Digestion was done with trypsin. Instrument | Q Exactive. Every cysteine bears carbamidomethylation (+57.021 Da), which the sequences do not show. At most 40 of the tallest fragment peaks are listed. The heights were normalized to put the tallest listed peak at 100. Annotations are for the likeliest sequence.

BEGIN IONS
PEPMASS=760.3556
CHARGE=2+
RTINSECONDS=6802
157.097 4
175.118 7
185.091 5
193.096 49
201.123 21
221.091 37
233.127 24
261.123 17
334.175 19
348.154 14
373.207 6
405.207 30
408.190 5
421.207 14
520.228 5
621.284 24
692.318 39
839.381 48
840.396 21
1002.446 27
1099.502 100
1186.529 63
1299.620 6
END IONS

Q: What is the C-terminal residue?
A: R, that is, arginine.

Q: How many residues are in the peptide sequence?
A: A total of 13 residues.

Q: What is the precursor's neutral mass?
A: 1518.697 Da, calculated as (m/z − 1.00728) × 2.

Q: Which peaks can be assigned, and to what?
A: {"y1 +R": 175.118, "y3 +TE": 405.207, "y5 +TD": 621.284, "y6 +A": 692.318, "y7 +F": 839.381, "y8 +Y": 1002.446, "y9 +P": 1099.502, "y10 +S": 1186.529, "y11 +I": 1299.620, "b2 +GY": 221.091, "b3 +I": 334.175, "b4 +S": 421.207, "a2": 193.096, "internal SP-CO": 157.097, "internal SP": 185.091, "internal IS": 201.123, "internal PY-CO": 233.127, "internal PY": 261.123, "internal SPY": 348.154, "internal PYF": 408.190}

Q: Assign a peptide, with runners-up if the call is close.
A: GYISPYFATDTER, firm, 99%

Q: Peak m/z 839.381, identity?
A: m/z 839.381 is assigned as y7, that is, the last 7 residues (FATDTER), charge 1+.